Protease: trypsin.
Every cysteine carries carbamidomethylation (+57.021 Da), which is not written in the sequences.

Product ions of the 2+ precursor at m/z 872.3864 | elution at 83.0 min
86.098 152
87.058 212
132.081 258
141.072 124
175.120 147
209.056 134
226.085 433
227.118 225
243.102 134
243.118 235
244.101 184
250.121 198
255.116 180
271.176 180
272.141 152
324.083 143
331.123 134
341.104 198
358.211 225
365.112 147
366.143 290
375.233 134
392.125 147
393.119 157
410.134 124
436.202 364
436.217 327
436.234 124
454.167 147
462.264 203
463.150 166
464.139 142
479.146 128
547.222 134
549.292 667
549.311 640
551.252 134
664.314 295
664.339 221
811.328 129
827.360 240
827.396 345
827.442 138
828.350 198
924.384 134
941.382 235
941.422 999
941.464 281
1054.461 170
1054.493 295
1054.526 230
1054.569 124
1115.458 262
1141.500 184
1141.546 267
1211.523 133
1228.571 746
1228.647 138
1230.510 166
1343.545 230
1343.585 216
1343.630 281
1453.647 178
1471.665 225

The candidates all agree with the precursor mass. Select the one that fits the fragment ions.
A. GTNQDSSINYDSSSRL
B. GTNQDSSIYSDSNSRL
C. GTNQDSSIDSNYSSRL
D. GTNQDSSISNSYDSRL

Select A (GTNQDSSINYDSSSRL).

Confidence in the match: 0.99
Explained peaks:
375.233 → y3
462.264 → y4
549.292 → y5
664.314 → y6
827.396 → y7
941.422 → y8
1054.526 → y9
1141.546 → y10
1228.571 → y11
1343.585 → y12
1471.665 → y13
271.176 → y2-17
358.211 → y3-17
924.384 → y8-17
1211.523 → y11-17
1453.647 → y13-18
331.123 → QDS internal
86.098 → immonium L/I